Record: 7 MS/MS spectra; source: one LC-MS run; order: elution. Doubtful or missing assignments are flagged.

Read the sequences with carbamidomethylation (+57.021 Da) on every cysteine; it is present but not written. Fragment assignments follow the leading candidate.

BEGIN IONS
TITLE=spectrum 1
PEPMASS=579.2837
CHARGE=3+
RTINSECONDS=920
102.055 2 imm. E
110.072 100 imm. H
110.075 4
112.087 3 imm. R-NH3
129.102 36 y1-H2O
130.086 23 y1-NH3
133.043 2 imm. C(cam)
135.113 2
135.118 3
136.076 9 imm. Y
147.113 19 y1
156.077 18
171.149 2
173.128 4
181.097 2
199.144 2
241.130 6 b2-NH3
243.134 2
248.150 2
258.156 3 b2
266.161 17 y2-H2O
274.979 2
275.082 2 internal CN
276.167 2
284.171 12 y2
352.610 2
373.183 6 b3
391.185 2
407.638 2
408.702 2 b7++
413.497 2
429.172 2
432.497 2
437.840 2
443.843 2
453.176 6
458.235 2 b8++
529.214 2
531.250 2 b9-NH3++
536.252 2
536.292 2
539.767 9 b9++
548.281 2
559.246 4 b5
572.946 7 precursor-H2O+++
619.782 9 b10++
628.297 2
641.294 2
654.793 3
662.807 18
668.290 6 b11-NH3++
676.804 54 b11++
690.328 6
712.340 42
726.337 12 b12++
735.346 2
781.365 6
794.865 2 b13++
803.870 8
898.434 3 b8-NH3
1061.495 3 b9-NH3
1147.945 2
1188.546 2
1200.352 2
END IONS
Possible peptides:
1. TRDGERTVYCNVHK picked at isotope +1	very high
Formula: C71H115N25O24S
Observed mass: 1734.829 Da (M+1 peak)
Order taken from the database: T1-R2, G4-E5, R6-T7

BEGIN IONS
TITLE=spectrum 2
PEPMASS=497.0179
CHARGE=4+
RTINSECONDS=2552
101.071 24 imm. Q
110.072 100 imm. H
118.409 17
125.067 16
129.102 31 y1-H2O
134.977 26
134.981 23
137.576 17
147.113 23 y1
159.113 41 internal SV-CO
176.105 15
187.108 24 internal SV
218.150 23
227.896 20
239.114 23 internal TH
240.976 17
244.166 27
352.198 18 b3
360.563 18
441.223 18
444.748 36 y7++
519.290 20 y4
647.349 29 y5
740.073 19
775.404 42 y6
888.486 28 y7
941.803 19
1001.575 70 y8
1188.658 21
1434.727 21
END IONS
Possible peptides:
1. ITHQESTSVLLQQSERK picked at isotope +1	high
Formula: C83H142N26O30
Observed mass: 1984.042 Da (M+1 peak)
Order taken from the database: I1-H3, Q4-V9, S14-R16

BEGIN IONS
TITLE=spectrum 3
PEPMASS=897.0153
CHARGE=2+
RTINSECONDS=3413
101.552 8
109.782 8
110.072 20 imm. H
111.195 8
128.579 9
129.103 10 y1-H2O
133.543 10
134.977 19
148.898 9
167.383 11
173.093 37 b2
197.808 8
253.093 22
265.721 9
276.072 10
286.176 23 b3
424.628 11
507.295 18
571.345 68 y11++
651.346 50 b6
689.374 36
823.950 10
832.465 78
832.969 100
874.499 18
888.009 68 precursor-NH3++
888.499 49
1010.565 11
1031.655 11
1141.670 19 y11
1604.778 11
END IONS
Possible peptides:
1. TALIHDGLARGIREAAK picked at isotope +1	low
Observed mass: 1792.016 Da (M+1 peak)

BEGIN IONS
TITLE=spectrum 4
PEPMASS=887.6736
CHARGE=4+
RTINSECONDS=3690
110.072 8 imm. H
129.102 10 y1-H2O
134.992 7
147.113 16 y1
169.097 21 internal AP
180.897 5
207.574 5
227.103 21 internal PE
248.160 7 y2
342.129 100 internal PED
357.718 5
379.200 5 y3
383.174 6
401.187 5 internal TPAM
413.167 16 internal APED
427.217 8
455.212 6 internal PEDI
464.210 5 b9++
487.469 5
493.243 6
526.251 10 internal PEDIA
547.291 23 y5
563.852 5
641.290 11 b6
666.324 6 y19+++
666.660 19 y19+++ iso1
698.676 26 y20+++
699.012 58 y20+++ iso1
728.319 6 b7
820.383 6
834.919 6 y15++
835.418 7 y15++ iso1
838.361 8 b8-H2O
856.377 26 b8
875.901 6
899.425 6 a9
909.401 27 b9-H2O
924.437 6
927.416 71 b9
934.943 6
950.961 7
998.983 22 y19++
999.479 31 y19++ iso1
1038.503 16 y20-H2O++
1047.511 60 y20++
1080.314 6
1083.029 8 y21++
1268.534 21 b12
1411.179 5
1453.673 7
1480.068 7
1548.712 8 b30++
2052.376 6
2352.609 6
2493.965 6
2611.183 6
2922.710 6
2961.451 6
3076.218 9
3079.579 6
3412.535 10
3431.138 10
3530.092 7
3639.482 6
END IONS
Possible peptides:
1. HSLSSESQAPEDIAPPGSSPHANRGYQPTPAMTK picked at isotope +2	high
Formula: C150H233N45O53S
Observed mass: 3546.665 Da (M+2 peak)
Order taken from the database: H1-E6, P10-D12, P16-S19, P20-T29

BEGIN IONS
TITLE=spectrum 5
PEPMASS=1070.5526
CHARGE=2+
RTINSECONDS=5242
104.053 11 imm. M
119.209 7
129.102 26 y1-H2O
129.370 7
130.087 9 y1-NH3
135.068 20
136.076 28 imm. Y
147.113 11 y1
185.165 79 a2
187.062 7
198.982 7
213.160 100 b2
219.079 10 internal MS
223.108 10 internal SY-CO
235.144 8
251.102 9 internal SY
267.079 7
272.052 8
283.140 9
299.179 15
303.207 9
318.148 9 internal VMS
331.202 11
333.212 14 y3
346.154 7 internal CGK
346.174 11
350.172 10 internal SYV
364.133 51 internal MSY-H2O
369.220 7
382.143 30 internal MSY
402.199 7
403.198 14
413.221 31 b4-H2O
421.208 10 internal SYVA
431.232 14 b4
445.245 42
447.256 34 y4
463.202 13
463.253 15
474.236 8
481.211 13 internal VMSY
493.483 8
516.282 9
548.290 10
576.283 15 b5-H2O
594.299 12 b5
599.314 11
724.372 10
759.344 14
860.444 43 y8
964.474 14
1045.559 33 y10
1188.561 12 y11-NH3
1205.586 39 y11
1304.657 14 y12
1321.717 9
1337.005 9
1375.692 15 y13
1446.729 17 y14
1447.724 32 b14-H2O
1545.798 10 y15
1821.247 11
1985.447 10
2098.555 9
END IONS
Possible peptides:
1. LVMSYVAAVCGKGEQVNSVK picked at isotope +1	very high
Formula: C92H155N25O29S2
Observed mass: 2139.091 Da (M+1 peak)
Order taken from the database: L1-V2, M3-S4, G11-K12, G13-V16, S18-V19

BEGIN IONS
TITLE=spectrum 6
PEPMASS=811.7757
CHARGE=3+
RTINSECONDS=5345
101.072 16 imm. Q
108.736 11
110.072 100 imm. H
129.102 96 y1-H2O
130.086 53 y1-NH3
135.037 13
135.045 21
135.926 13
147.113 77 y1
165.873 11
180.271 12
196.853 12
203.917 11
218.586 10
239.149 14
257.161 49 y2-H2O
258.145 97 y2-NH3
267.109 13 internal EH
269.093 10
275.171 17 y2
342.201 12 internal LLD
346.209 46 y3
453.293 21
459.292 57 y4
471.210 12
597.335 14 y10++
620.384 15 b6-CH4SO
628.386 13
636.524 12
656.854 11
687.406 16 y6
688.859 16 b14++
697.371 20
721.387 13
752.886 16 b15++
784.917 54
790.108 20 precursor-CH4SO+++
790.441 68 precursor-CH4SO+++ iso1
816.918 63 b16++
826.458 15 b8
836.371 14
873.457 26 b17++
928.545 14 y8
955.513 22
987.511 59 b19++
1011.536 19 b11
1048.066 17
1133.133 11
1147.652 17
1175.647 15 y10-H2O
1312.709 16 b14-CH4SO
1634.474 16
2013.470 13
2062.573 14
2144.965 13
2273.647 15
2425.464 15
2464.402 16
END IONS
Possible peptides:
1. APRM[Oxidation]VLAAAGGVEHQQLLDLAQK picked at isotope +1	very high
Formula: C105H178N32O32S
Observed mass: 2432.305 Da (M+1 peak)
Order taken from the database: A1-A8, A9-G11, V12-E13, L18-D19

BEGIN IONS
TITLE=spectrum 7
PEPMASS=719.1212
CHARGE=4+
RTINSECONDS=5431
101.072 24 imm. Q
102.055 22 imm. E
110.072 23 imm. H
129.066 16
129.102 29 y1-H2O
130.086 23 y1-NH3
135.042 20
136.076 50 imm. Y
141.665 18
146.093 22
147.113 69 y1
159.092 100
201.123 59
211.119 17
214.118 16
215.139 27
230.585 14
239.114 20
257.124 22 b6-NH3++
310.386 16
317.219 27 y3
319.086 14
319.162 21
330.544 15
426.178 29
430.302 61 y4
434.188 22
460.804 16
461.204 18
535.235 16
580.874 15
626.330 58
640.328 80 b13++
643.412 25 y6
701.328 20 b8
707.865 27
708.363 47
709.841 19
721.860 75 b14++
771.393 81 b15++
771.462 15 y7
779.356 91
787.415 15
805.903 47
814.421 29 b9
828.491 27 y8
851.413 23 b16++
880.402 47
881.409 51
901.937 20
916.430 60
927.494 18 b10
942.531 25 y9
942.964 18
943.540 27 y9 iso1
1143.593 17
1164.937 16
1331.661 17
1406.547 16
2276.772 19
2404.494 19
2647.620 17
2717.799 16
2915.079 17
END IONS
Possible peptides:
1. GSSAARNGLLTNHYVCEVNGQNVIGLK picked at isotope +2	very high
Formula: C121H199N39O40S
Observed mass: 2872.456 Da (M+2 peak)
Order taken from the database: G1-G8, T11-H13, E17-V18, N22-V23, G25-L26

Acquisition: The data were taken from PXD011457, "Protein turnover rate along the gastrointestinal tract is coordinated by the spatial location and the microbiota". The sample was taken from Mus musculus. Sample details: fraction: SAX fraction pH 11. The peptides come from proteins digested with trypsin. The peptide ions were fragmented by HCD.